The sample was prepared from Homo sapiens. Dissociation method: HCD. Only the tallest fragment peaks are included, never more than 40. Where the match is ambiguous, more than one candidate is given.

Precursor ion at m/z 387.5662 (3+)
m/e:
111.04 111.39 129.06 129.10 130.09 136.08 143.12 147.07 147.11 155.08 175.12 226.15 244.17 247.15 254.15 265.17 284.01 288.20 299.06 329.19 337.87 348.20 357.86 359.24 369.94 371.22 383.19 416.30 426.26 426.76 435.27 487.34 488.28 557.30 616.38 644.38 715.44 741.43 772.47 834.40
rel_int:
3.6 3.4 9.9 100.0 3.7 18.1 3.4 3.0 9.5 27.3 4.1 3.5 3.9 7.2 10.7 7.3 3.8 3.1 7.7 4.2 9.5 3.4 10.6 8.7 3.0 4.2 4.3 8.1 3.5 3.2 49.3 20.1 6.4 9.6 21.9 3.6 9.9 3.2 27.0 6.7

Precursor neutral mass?
1159.677 Da = 3 × (m/z − 1.00728).

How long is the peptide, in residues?
The peptide is 10 residues long.

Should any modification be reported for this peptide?
No, none.

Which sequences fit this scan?
* YKPGVEAIRK	high

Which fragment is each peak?
129.10 y1-H2O; 130.09 y1-NH3; 136.08 immonium Y; 147.11 y1; 244.17 y4(2+); 254.15 int(PGV); 383.19 int(PGVE); 416.30 y3; 426.26 y8-H2O(2+); 426.76 y8-NH3(2+); 435.27 y8(2+); 487.34 y4; 616.38 y5; 715.44 y6; 772.47 y7

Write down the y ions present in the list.
y1, y3, y4, y5, y6, y7 and y8.